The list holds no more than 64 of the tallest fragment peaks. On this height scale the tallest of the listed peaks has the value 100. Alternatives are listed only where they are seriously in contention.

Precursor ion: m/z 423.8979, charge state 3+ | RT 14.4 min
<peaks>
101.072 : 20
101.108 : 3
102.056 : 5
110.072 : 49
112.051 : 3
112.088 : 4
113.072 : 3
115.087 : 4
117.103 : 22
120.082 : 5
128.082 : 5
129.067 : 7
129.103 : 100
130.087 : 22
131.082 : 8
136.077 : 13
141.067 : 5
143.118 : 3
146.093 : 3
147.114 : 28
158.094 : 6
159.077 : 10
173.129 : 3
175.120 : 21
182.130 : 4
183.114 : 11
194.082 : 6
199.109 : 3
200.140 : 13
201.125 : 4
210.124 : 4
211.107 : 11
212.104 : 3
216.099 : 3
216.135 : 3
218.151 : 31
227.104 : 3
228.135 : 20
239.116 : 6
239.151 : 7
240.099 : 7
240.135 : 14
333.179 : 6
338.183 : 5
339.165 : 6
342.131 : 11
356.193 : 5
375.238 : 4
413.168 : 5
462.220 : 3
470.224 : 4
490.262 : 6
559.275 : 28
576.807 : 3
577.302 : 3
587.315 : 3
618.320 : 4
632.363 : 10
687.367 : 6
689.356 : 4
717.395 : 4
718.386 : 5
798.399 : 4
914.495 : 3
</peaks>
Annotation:
147.11 → y1
218.15 → y2
333.18 → y3
462.22 → y4
559.28 → y5
687.37 → y6
914.50 → y8
228.14 → b2
356.19 → b3
129.10 → y1-H2O
130.09 → y1-NH3
201.13 → y2-NH3
798.40 → y7-NH3
576.81 → y10-H2O++
577.30 → y10-NH3++
210.12 → b2-H2O
211.11 → b2-NH3
338.18 → b3-H2O
339.17 → b3-NH3
200.14 → a2
342.13 → int PED
413.17 → int PEDA
470.22 → int KPED
101.07 → Q immonium
101.11 → K immonium
102.06 → E immonium
Suggested sequence: VQQVQKPEDAK, 0.98
Mods: none | Molecular formula: C54H92N16O19 | Error: -0.5 ppm | Matched intensity: 55% | Bonds covered: 8 of 10 | Protein's organism: Bordetella bronchiseptica | Measured neutral mass: 1268.672 Da

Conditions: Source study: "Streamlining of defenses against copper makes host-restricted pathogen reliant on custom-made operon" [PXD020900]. Sample source (organism): Bordetella bronchiseptica. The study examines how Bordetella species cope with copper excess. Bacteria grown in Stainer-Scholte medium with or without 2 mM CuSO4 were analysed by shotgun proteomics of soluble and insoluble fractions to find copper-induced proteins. Recorded for this sample: material: cells; medium: Stainer-Scholte medium. The protease used was trypsin. Instrument used: Q Exactive.